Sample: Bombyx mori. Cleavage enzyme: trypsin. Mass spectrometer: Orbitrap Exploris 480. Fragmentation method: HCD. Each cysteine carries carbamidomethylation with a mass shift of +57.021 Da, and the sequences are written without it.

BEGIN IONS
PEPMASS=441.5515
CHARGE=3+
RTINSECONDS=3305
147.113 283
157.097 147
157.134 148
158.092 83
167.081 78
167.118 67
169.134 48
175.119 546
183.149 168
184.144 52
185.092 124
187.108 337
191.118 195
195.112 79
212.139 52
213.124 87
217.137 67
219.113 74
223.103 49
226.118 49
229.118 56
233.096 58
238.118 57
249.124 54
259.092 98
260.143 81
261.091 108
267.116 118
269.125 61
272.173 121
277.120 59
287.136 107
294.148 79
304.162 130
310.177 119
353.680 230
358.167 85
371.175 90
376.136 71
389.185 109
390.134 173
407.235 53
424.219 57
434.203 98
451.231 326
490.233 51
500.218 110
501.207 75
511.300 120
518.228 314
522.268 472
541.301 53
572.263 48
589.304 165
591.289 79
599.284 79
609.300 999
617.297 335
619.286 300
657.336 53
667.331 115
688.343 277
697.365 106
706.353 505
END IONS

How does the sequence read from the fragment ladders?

With a charge of 3+, the precursor at m/z 441.5515 amounts to 1321.633 Da as a neutral molecule.

Starting from water plus a proton (19.018), the y series reads from the C-terminus:
y1 175.119: +156.101 = R
y2 304.162: +129.043 = E
y3 451.231: +147.069 = F
y4 522.268: +71.037 = A
y5 609.300: +87.032 = S
y6 706.353: +97.053 = P
Beyond the last y ion, up to the whole peptide (MH+): 616.29 = a stretch of undetermined residues

b series from the N-terminal end, starting value H+ (1.007):
b2 260.143: +259.136 = a gap (could be K + M, in either order)
b3 389.185: +129.042 = E
b4 518.228: +129.043 = E
b5 617.297: +99.069 = V

What the steps support is [gap 259.136]EEVPSAFER; they leave the rest open.

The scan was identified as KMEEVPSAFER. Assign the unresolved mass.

259.136 = KM (calculated 259.135)
Total: 1321.634 Da calculated, 1321.633 Da from the precursor.

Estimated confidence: very high
Peak identities: int(PS-CO) (157.097), y_1-NH3 (158.092), int(PS-H2O) (167.081), y_1 (175.119), int(PS) (185.092), int(AF-CO) (191.118), int(AF) (219.113), y_3^2+ (226.118), int(EV) (229.118), int(ME-CO) (233.096), int(FE-CO) (249.124), int(EE) (259.092), b_2 (260.143), int(ME) (261.091), int(FE) (277.120), y_2-NH3 (287.136), y_2 (304.162), y_6^2+ (353.680), b_3-H2O (371.175), b_3 (389.185), int(MEE) (390.134), y_3-NH3 (434.203), y_3 (451.231), a_4 (490.233), b_4-H2O (500.218), b_4-NH3 (501.207), b_4 (518.228), y_4 (522.268), a_5 (589.304), y_5-H2O (591.289), b_5-H2O (599.284), y_5 (609.300), b_5 (617.297), y_6-H2O (688.343), y_6 (706.353)